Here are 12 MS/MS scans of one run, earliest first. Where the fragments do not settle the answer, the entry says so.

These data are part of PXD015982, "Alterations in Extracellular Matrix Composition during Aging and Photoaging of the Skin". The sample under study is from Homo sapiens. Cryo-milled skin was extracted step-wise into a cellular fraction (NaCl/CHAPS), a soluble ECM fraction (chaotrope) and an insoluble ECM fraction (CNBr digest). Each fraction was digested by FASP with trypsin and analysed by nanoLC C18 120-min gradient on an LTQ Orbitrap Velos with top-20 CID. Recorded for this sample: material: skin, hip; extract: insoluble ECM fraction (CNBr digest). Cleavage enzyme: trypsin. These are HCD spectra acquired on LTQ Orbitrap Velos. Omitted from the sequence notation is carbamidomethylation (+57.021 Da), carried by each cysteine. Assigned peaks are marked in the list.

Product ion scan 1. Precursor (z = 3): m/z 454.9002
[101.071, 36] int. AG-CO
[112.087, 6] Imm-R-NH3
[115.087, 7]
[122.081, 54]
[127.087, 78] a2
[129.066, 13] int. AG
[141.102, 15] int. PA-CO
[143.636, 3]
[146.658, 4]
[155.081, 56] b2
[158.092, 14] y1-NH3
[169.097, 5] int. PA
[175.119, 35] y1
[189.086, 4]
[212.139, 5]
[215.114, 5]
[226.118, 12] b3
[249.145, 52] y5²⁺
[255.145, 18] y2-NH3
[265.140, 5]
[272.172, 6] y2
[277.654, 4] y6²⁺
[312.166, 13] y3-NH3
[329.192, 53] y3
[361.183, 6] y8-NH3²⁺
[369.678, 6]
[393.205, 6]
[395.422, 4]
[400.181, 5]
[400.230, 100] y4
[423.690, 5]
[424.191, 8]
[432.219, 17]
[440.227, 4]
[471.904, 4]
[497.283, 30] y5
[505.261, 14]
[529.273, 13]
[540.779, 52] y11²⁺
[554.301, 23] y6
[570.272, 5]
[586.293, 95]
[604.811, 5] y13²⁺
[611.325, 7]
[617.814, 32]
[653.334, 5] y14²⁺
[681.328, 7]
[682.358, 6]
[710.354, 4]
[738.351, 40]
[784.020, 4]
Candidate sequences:
* GPAGERGAP[Oxidation]GPAGPR (fair)
Neutral mass: 1361.679 Da

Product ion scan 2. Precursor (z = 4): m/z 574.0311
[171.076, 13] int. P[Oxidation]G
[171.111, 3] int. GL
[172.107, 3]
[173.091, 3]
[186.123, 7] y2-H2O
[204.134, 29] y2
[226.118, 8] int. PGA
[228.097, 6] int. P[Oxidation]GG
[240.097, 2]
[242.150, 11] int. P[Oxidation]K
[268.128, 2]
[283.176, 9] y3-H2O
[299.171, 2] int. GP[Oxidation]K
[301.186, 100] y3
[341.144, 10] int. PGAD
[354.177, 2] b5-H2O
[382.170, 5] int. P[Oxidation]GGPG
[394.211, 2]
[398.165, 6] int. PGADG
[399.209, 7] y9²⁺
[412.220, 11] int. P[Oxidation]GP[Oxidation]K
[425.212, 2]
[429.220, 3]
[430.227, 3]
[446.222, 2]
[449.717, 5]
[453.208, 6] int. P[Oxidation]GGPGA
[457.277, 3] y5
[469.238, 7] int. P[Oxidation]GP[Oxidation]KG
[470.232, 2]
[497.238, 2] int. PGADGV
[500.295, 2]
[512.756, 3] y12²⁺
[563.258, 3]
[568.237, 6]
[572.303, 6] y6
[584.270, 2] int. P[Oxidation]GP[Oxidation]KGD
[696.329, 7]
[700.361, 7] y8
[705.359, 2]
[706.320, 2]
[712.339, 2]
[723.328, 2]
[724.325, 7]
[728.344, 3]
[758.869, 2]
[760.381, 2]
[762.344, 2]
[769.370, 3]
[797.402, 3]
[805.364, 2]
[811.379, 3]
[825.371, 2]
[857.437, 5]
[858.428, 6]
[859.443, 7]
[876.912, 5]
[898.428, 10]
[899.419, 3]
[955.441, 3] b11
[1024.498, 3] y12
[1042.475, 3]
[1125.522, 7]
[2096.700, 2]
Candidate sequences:
* GGLGSP[Oxidation]GP[Oxidation]KGDKGEP[Oxidation]GGPGADGVPGK (speculative)
Neutral mass: 2292.095 Da

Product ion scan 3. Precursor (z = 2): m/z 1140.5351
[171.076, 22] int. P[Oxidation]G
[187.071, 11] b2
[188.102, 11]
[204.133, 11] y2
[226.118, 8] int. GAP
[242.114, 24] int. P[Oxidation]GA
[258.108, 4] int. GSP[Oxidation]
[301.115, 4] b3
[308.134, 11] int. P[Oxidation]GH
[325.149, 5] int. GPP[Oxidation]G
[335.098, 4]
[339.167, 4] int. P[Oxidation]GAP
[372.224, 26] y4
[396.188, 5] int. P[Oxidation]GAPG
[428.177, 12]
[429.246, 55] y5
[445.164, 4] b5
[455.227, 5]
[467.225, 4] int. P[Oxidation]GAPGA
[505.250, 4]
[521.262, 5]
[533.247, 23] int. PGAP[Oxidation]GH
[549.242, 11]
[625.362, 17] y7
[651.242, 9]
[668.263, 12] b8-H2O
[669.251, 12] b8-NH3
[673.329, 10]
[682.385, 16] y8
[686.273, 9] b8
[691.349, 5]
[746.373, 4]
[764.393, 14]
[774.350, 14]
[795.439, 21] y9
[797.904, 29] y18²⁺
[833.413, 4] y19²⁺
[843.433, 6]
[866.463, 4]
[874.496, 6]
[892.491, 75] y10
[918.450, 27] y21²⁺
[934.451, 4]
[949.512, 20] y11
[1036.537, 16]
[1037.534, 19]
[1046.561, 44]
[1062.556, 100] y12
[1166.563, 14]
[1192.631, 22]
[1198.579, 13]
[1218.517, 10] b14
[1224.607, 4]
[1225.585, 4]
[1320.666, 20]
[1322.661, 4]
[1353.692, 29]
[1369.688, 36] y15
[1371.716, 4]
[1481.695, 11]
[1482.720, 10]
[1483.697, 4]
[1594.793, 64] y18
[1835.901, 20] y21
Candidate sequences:
* GENGSP[Oxidation]GAPGAP[Oxidation]GHP[Oxidation]GPP[Oxidation]GPVGPAGK (tentative)
* GENGSP[Oxidation]GAP[Oxidation]GAPGHP[Oxidation]GPP[Oxidation]GPVGPAGK (speculative)
Neutral mass: 2279.056 Da

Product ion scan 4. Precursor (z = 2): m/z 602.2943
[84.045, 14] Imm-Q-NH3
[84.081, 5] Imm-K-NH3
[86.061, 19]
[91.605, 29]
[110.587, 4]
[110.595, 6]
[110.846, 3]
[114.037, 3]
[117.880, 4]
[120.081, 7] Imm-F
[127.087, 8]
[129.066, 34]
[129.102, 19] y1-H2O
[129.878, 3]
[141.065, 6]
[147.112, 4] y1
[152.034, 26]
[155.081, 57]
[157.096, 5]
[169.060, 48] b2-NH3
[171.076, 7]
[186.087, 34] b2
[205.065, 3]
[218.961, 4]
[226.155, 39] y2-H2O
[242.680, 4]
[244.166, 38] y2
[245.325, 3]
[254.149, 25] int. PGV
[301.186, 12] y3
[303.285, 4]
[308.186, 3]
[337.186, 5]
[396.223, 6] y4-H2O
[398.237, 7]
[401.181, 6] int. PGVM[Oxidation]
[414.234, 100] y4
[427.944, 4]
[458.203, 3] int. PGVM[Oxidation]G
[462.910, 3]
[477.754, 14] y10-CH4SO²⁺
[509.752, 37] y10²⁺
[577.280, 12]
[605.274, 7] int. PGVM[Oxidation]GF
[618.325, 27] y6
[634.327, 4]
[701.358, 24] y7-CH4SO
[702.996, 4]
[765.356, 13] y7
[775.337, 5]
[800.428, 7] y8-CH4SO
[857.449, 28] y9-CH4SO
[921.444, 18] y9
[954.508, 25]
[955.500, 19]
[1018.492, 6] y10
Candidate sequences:
* GQPGVM[Oxidation]GFP[Oxidation]GPK (fair)
Neutral mass: 1202.574 Da

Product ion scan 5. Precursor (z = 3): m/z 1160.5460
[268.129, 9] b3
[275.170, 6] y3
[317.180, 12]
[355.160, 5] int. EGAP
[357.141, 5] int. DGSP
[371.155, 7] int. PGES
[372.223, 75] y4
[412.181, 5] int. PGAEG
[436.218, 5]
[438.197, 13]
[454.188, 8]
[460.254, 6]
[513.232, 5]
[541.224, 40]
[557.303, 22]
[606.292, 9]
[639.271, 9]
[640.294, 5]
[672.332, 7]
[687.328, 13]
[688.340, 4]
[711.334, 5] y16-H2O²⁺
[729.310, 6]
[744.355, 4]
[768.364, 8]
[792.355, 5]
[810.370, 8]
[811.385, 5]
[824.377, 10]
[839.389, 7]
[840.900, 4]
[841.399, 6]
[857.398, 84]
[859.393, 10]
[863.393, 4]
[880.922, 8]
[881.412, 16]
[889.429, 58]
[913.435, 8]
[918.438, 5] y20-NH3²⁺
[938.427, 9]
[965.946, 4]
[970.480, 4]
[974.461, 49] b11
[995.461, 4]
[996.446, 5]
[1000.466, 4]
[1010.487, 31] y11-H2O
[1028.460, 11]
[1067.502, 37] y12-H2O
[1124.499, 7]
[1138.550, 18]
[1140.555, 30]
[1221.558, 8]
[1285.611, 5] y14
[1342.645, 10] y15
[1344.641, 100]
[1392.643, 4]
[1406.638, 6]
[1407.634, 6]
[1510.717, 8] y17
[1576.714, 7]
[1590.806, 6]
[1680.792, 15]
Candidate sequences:
* GPP[Oxidation]GPMGPPGLAGPPGESGREGAPGAEGSPGRDGSPGAK at M+1 (speculative)
* GPPGPMGPP[Oxidation]GLAGPPGESGREGAPGAEGSPGRDGSPGAK at M+1 (speculative)
Neutral mass: 3478.616 Da (M+1 peak)

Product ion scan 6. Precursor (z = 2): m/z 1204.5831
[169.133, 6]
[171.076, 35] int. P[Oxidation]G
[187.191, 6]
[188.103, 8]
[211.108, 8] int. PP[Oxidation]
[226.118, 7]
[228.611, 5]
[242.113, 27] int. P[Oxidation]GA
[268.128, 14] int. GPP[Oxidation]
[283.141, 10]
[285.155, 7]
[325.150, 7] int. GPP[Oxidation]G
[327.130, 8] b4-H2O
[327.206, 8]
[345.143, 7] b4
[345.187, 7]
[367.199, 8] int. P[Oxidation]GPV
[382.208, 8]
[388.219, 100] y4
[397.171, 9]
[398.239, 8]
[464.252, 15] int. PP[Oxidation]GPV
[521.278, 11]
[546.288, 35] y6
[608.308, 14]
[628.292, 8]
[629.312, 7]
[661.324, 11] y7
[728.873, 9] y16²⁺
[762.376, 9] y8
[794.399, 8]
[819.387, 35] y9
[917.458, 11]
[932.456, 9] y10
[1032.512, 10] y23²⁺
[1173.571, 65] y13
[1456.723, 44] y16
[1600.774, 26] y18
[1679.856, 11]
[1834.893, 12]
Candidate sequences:
* GETGPP[Oxidation]GPVGSP[Oxidation]GLP[Oxidation]GAIGTDGTP[Oxidation]GAK (speculative)
Neutral mass: 2407.152 Da

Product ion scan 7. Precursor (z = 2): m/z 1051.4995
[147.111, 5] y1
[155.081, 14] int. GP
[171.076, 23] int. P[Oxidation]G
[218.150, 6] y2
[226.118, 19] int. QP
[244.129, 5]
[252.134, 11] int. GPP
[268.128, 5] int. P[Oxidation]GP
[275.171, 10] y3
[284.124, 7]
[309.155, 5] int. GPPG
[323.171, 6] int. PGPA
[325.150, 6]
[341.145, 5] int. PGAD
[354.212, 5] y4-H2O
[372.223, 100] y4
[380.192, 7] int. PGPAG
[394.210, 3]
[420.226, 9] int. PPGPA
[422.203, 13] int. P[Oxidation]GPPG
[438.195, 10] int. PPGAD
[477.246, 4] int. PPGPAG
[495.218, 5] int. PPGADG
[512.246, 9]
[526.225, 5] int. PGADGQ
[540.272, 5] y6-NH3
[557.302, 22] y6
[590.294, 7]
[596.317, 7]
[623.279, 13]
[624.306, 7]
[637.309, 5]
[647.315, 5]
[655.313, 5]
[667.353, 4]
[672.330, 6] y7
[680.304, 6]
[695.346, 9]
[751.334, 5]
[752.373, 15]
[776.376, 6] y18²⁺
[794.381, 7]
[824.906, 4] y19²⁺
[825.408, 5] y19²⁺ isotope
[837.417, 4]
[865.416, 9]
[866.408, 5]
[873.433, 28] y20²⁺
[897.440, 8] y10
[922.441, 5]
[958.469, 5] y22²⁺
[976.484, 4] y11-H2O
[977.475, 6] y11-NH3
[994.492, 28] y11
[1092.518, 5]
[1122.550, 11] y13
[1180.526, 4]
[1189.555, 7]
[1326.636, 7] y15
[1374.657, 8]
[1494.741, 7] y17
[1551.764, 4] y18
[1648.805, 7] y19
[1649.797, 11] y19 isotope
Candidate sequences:
* GEP[Oxidation]GPPGPAGFAGPPGADGQPGAK (tentative)
* GEPGP[Oxidation]PGPAGFAGPPGADGQPGAK (speculative)
Neutral mass: 2100.984 Da

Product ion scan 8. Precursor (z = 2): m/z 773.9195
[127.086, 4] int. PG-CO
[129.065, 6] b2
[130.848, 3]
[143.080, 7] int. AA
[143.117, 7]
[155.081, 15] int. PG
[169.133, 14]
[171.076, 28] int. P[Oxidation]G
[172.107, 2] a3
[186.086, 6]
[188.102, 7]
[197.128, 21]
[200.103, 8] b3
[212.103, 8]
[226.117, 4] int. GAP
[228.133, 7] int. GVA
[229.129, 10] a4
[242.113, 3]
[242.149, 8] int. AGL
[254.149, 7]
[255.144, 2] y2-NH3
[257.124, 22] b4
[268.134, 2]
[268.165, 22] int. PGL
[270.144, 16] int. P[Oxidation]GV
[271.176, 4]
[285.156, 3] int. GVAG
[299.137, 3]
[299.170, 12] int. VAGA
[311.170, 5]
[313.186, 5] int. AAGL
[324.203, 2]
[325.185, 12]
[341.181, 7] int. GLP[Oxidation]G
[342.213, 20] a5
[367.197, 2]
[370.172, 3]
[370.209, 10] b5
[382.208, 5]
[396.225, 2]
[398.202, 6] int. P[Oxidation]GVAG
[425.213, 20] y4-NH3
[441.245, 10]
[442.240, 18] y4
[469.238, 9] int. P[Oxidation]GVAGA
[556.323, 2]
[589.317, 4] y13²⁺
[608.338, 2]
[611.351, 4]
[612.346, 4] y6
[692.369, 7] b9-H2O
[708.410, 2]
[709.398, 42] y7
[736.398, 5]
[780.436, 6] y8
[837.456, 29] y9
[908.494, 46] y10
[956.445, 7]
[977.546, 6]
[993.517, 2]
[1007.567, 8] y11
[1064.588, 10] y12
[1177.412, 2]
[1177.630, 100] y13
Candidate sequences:
* GAAGLP[Oxidation]GVAGAPGLP[Oxidation]GPR (fair)
Neutral mass: 1545.824 Da

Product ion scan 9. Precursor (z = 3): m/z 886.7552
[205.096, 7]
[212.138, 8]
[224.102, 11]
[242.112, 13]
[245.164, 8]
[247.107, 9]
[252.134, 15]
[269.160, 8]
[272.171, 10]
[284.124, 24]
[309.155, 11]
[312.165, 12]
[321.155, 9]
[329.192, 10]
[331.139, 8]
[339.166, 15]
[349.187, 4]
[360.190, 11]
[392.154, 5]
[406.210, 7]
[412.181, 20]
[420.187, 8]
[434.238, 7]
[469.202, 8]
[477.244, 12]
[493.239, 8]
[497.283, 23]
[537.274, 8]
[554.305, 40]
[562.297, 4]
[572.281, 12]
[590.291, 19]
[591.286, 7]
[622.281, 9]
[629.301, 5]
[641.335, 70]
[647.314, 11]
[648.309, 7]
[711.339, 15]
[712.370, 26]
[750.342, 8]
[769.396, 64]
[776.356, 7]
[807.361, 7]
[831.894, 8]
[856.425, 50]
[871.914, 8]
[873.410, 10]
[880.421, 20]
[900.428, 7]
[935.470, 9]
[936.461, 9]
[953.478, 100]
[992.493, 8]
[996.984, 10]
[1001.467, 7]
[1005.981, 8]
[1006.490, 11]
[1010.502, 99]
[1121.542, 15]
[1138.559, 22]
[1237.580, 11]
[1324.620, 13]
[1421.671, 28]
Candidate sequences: unidentified
Neutral mass: 2657.244 Da

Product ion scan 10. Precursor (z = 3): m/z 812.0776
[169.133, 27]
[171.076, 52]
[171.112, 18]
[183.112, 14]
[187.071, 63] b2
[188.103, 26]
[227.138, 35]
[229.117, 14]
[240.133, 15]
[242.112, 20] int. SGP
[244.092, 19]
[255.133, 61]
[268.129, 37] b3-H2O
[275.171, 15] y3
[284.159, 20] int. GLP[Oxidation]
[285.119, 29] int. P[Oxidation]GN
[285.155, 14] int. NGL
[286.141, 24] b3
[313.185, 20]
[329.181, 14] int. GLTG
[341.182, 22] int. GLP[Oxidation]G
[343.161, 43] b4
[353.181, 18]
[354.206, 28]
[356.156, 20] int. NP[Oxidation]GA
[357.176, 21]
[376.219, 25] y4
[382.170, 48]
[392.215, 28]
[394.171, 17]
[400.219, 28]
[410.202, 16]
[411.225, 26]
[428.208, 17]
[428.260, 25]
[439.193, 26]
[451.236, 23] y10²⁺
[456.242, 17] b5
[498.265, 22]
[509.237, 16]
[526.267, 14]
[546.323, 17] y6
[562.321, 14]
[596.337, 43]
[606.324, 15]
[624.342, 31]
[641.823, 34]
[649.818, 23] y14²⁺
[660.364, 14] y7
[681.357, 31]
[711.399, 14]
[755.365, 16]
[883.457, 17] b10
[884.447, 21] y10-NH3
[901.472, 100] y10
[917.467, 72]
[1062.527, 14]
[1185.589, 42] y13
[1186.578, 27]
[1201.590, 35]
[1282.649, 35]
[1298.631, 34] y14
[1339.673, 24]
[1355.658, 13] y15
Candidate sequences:
* GEVGLP[Oxidation]GLSGPVGP[Oxidation]P[Oxidation]GNP[Oxidation]GANGLTGAK (tentative)
* GEVGLP[Oxidation]GLSGP[Oxidation]VGPP[Oxidation]GNP[Oxidation]GANGLTGAK (speculative)
Neutral mass: 2433.211 Da

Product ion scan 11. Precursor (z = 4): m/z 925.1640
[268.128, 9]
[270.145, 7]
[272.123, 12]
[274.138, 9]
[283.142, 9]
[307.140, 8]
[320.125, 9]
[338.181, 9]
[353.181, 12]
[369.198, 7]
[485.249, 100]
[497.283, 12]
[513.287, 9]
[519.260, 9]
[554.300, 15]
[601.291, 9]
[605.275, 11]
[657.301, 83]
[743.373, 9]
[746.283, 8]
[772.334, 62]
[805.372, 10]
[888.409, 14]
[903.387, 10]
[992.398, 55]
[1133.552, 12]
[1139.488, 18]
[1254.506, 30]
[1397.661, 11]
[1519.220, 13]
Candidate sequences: no peptide assigned
Neutral mass: 3696.627 Da

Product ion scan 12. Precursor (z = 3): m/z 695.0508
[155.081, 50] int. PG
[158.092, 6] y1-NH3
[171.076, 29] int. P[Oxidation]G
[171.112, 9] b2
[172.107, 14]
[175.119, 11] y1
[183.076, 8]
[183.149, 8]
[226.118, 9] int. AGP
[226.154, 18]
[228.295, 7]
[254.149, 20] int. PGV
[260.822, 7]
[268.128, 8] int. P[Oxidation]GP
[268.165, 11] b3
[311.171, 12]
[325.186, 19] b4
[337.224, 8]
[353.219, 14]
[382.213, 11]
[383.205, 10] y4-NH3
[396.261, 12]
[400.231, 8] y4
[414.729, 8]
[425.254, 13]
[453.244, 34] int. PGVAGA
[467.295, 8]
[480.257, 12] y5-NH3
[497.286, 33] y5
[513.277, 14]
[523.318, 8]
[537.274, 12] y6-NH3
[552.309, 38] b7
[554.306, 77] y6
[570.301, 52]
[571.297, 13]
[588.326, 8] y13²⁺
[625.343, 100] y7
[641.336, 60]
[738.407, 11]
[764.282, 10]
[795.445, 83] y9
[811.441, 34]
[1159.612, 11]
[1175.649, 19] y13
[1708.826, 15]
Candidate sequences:
* GLPGVAGAVGEP[Oxidation]GPLGIAGPPGAR (speculative)
Neutral mass: 2082.131 Da